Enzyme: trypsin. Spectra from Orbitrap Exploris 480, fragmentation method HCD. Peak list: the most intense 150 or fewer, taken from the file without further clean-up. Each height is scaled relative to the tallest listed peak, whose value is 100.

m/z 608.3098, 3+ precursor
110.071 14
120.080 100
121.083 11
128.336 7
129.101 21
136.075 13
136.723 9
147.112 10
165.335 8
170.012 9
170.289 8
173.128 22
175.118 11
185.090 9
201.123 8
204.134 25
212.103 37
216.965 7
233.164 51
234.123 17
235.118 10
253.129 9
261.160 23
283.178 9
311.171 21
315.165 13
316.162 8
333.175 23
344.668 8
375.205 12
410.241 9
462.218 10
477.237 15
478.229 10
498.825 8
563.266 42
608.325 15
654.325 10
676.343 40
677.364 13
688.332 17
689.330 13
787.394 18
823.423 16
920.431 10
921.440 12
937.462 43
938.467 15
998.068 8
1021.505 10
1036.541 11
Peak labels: 120.08 Imm-F, 121.08 Imm-F iso1, 129.10 y1-H2O+, 147.11 y1+, 185.09 int SP, 204.13 y2+, 212.10 int PN, 233.16 a2+, 261.16 b2+, 311.17 int PNV, 315.17 y3-H2O+, 333.18 y3+, 375.21 int NFL, 410.24 int PNVV, 462.22 y4+, 477.24 b4+, 563.27 y5+, 676.34 y6+, 688.33 b6+, 689.33 b6+ iso1, 787.39 b7+, 823.42 y7+, 920.43 y8-NH3+, 921.44 y8-NH3+ iso1, 937.46 y8+, 938.47 y8+ iso1, 1036.54 y9+
Putative IDs:
1) LFESPNVVNFLTEEGK (99%)
Chemical formula: C83H127N19O27 | Calculated mass: 1821.9149 Da | Error: -4.0 ppm | Intensity explained: 71% | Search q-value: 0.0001 | Observed mass: 1821.908 Da